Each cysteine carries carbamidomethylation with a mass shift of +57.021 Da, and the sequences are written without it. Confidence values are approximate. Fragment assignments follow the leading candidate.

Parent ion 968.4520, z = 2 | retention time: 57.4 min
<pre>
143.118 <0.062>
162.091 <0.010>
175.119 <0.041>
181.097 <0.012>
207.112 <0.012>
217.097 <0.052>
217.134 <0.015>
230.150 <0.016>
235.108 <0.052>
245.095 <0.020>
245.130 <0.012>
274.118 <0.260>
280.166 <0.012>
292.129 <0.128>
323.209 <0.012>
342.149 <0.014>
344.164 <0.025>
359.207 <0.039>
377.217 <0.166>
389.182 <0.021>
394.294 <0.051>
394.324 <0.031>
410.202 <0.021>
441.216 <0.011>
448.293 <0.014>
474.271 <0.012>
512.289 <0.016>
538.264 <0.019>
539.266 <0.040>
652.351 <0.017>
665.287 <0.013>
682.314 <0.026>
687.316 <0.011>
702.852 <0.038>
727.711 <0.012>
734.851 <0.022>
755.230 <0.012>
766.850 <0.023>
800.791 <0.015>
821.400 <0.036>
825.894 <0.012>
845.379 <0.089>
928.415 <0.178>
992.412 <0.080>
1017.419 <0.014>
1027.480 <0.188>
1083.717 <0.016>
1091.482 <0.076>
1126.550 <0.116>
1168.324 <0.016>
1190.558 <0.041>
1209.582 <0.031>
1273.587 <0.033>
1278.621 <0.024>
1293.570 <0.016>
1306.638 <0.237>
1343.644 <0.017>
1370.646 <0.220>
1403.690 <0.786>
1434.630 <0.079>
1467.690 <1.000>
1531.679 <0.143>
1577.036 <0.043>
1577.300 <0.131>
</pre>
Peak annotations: 175.119 [y1 +R]; 682.314 [y5]; 845.379 [y6 +Y]; 992.412 [y7 +M[Oxidation]]; 1091.482 [y8 +V]; 1190.558 [y9 +V]; 1434.630 [y11 +PM[Oxidation]]; 1531.679 [y12 +P]; 235.108 [b2 +FS]; 292.129 [b3 +G]; 665.287 [y5-NH3]; 928.415 [y7-CH4SO]; 1027.480 [y8-CH4SO]; 1126.550 [y9-CH4SO]; 1273.587 [y10-CH4SO]; 1370.646 [y11-CH4SO]; 1467.690 [y12-CH4SO]; 217.097 [b2-H2O]; 274.118 [b3-H2O]; 207.112 [a2]; 342.149 [internal-PPM[Oxidation]]; 344.164 [internal-PM[Oxidation]V]; 441.216 [internal-PPM[Oxidation]V]; 687.316 [internal-PPM[Oxidation]VVM[Oxidation]]
Assignment: FSGIPPM[Oxidation]VVM[Oxidation]YSQYER
How sure: 99%
Modified residues: oxidation on M7 and oxidation on M10
Chemical formula: C87H130N20O26S2
Theoretical neutral mass: 1934.8907 Da
Error: -0.6 ppm
Bonds covered: 10 of 15
Precursor neutral mass: 1934.889 Da
Residues whose order the peaks leave open: F1-S2, P6-M7, S12-E15

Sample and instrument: The analysed material came from Schistosoma mansoni. Sample conditions: material: esophageal fragment of adult worm; time: adult, 45 days after mouse infection. Enzyme: trypsin. Acquisition instrument: Q Exactive HF.